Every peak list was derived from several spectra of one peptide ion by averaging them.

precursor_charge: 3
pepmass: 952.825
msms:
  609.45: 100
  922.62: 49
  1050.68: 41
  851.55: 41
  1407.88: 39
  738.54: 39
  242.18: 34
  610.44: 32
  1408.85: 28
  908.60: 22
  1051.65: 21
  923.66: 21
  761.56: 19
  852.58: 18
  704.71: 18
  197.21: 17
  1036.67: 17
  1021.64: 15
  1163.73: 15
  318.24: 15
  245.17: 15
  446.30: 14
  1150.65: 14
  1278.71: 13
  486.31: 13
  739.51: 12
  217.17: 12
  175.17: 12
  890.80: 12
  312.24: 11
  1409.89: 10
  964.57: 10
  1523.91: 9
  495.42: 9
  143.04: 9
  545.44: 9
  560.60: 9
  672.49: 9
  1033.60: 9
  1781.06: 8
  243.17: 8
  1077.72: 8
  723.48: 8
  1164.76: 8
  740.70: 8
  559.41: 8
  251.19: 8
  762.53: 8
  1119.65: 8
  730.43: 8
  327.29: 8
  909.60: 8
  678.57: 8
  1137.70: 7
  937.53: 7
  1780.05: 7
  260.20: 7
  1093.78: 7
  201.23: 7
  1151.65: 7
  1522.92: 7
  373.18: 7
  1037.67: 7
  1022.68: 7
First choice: AAVIGM(+15.99)LYEIGAEDPFLQALEPSIHR (secure)
Mods: oxidation on M6; Formula: C129H202N32O39S; Matched intensity: 64%; Bond coverage: 16 of 25; Order not fixed by the main ion series: I4-M6, Y8-E9, G11-E13, P15-F16, P22-I24
Fragment ions:
m/z 609.45: y5
m/z 922.62: y8
m/z 1050.68: y9
m/z 851.55: y7
m/z 1407.88: y12
m/z 738.54: y6
m/z 242.18: b3
m/z 610.44: y5 13C
m/z 1408.85: y12 13C
m/z 1051.65: y9 13C
m/z 923.66: y8 13C
m/z 852.58: y7 13C
m/z 704.71: y12^2
m/z 1163.73: y10
m/z 739.51: y6 13C
m/z 175.17: y1
m/z 890.80: y16^2
m/z 312.24: y2
m/z 964.57: b9
m/z 495.42: y4-NH3
m/z 143.04: b2
m/z 672.49: b7
m/z 1033.60: y9-NH3
m/z 1781.06: y16 13C
m/z 1077.72: b10
m/z 1164.76: y10 13C
m/z 559.41: b6
m/z 327.29: a4
m/z 1780.05: y16
m/z 1522.92: y13

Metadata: Organism of origin: Zea mays. Ion dissociation was performed by HCD. MS2 resolution: low (0.5 m/z tolerance).